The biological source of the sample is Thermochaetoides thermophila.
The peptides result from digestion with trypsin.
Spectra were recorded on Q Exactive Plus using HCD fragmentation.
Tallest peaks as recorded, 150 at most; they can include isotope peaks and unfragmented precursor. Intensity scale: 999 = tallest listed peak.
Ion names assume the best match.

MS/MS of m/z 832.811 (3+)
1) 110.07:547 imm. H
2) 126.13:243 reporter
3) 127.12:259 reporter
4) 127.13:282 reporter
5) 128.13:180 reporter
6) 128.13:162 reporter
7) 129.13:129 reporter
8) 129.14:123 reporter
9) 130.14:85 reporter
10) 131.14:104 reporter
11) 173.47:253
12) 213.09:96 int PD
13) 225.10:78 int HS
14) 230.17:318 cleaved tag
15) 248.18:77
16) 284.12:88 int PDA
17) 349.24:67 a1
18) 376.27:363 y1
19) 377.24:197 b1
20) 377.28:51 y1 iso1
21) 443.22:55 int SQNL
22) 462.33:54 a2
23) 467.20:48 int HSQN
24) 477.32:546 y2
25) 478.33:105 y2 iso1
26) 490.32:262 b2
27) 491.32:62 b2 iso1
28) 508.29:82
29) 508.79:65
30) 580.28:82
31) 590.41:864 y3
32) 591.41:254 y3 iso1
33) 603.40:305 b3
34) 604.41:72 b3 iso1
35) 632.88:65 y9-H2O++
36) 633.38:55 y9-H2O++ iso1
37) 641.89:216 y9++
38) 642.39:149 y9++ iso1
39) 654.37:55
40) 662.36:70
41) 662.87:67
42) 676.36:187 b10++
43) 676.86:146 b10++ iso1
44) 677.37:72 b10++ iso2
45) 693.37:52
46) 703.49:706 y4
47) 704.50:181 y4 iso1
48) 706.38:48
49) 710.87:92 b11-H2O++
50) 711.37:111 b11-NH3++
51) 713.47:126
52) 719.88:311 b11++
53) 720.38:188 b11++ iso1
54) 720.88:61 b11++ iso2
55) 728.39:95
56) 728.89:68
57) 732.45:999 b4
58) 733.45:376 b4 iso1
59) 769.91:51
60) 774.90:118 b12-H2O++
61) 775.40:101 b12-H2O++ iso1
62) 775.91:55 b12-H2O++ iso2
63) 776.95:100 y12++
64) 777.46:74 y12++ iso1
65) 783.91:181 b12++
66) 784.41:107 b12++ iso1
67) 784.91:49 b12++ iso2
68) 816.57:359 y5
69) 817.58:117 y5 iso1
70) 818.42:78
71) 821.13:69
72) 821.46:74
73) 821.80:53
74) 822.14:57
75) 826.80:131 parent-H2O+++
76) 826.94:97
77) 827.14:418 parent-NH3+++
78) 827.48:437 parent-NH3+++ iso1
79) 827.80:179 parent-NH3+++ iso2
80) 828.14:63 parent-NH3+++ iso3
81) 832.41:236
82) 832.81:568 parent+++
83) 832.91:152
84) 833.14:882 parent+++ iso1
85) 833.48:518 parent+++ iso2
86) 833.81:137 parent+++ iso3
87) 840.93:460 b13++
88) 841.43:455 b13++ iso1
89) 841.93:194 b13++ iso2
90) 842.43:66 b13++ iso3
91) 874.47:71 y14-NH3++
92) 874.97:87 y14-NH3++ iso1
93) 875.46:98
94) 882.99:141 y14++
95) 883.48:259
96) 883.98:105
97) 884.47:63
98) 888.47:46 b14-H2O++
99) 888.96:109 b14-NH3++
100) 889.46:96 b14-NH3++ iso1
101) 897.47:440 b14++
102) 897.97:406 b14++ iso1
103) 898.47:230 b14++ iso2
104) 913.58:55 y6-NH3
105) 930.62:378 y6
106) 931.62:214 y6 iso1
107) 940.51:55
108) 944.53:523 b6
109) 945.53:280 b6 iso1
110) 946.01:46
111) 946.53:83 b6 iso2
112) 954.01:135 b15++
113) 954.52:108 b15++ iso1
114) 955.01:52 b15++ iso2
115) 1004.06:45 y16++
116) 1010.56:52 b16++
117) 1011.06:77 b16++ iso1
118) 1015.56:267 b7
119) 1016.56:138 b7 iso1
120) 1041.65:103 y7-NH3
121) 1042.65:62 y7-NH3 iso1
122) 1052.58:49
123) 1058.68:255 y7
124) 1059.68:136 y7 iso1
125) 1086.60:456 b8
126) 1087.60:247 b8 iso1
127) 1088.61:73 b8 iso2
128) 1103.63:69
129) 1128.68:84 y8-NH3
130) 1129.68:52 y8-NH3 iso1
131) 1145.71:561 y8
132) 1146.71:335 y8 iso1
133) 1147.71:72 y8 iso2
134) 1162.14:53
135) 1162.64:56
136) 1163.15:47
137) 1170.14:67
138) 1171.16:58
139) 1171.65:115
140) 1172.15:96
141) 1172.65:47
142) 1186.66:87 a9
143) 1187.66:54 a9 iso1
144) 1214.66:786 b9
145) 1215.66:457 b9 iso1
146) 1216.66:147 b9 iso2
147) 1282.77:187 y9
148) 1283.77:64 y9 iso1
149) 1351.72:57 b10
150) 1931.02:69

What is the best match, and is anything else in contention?
(tmt)-FILEPDAAQHSQNLILTK(tmt)
Conf.: 99%
Competing matches: none found

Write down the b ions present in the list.
b1, b2, b3, b4, b6, b7, b8, b9, b10, b11, b12, b13, b14, b15 and b16.

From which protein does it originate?
Membrane protein (Ptm1)-like protein (CTHT_0070800, G0SFH1, Chaetomium thermophilum), residues 115 to 132.

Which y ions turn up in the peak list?
y1, y2, y3, y4, y5, y6, y7, y8, y9, y12, y14 and y16.

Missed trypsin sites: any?
Missed cleavages: none.